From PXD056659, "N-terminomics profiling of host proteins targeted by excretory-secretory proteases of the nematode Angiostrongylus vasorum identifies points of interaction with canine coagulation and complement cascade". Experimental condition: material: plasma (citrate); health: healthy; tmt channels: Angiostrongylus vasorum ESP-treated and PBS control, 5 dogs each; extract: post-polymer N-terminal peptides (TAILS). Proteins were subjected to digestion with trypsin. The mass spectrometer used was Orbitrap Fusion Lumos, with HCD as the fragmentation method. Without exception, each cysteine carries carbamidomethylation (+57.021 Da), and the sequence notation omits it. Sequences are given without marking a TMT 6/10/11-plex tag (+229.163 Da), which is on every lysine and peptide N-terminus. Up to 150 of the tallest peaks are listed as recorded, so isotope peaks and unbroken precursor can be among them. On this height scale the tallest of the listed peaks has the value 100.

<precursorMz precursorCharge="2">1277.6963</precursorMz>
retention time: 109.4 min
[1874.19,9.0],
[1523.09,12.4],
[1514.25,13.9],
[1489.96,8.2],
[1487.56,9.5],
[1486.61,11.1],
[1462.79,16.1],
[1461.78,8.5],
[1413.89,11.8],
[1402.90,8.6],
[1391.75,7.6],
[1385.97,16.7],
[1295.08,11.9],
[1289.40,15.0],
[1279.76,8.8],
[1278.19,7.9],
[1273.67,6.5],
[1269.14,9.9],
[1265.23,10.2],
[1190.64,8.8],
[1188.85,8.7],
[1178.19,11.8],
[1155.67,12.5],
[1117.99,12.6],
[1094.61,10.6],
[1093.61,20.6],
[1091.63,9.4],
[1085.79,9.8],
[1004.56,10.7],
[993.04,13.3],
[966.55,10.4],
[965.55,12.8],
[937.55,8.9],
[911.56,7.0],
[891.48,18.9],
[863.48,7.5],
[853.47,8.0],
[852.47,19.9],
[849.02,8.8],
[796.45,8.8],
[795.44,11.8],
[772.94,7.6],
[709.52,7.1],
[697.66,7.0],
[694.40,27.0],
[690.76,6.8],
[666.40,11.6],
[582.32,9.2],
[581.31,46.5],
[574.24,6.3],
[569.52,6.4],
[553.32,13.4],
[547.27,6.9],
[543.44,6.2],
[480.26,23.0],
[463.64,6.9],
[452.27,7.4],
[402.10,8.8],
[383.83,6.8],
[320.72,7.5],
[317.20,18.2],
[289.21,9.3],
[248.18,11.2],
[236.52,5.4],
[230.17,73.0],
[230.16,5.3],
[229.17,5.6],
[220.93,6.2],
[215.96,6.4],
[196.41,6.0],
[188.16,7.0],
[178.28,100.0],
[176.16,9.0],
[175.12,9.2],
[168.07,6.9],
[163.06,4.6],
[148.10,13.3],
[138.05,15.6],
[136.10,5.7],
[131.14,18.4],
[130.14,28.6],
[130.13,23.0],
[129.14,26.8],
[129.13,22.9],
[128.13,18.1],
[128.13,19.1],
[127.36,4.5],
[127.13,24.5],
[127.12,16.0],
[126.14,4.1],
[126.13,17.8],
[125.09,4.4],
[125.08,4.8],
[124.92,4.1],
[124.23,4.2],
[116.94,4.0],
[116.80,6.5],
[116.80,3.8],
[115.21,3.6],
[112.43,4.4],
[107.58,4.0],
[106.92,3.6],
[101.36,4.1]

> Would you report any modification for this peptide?
No reportable modification.

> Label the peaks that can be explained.
- reporter, 126.13
- reporter, 127.12
- reporter, 127.13
- reporter, 128.13
- reporter, 128.13
- reporter, 129.13
- reporter, 129.14
- reporter, 130.13
- reporter, 130.14
- reporter, 131.14
- whole tag, 230.17
- a1, 289.21
- b1, 317.20
- a2, 452.27
- b2, 480.26
- a3, 553.32
- b3, 581.31
- b3 M+1, 582.32
- a4, 666.40
- b4, 694.40
- b5, 795.44
- b5 M+1, 796.45
- b6, 852.47
- b6 M+1, 853.47
- int. PGTDYK, 891.48
- a7, 937.55
- b7, 965.55
- b7 M+1, 966.55
- y6, 1091.63
- b8, 1093.61
- b8 M+1, 1094.61
- y10, 1461.78

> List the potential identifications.
1. SYTITGLQPGTDYKIYLY	99%

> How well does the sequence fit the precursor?
Compared with the calculated m/z (1277.6959), the error amounts to +0.3 ppm.

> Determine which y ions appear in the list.
y6 and y10.